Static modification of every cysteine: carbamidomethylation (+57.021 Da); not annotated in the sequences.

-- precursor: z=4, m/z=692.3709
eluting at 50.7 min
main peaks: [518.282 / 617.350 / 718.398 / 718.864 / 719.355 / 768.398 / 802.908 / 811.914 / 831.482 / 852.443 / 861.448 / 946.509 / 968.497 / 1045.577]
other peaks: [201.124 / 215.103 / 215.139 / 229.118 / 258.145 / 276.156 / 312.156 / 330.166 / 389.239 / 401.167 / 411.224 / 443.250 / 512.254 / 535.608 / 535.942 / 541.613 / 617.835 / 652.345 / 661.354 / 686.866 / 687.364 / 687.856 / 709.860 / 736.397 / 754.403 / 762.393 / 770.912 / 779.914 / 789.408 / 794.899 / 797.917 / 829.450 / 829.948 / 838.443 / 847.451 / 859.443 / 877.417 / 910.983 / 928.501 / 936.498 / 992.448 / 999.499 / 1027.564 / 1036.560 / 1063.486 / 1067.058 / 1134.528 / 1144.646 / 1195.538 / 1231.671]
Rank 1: KLTGM[Oxidation]SFRVPTSDVSVVDLTVELEK
Certainty: secure
Mods: oxidation on M5
Formula: C121H204N30O41S
Mass error: +0.9 ppm
Share of listed intensity explained: 78%
Bond coverage: 14 of 24
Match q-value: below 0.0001
Protein: Glyceraldehyde-3-phosphate dehydrogenase (gapA, Q0K700)
Protein positions: 226-250
Protein's organism: Cupriavidus necator
Stretches of unproven order: K1-V9, P10-T11, E24-K25
Peak labels: internal TV = 201.124, internal DV = 215.103, internal LT = 215.139, internal DL = 229.118, y2-H2O = 258.145, y2 = 276.156, internal DLT-H2O = 312.156, internal DLT = 330.166, y3 = 389.239, internal PTSD = 401.167, internal LTVE = 443.250, y4 = 518.282, b15+++ = 541.613, y5 = 617.350, b11++ = 617.835, b12-H2O++ = 652.345, b12++ = 661.354, b13-H2O++ = 709.860, y6 = 718.398, b13++ = 718.864, b14++ = 768.398, b15-H2O++ = 802.908, b15++ = 811.914, y7 = 831.482, b16-H2O++ = 852.443, b16++ = 861.448, b17++ = 910.983, y8-H2O = 928.501, y8 = 946.509, b18++ = 968.497, y9-H2O = 1027.564, b9 = 1036.560, y9 = 1045.577, y10 = 1144.646, y11 = 1231.671

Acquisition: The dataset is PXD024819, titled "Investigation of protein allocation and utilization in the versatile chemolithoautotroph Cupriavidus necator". The sample was prepared from Cupriavidus necator H16. Sample conditions: strain: H16 (DSM 428); genome: GCA_000009285.2; material: whole cells; setting: chemostat steady state; medium: minimal medium, ammonium limitation (fructose carbon source); dilution rate: 0.20 per hour. Proteolysis was carried out with trypsin. Peptides were fragmented with HCD and the spectra were recorded on Q Exactive HF.